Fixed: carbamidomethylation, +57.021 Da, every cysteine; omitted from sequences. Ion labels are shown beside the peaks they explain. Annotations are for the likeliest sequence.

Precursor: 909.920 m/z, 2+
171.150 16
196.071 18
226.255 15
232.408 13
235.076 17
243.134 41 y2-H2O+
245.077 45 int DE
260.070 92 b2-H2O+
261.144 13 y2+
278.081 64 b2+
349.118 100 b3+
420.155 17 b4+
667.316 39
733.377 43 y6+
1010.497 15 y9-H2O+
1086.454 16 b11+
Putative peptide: (carb)-SM(ox)AASGNLGHTPFLDEL
ID confidence: low, 40%

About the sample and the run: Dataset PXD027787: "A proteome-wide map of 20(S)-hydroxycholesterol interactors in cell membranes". The sample derives from Mus musculus. Recorded for this sample: strain: NIH3T3; material: cell lysate; extract: biotinylated 20(S)-hydroxycholesterol probe pulldown. The protease here was trypsin. The peptide ions were fragmented by HCD.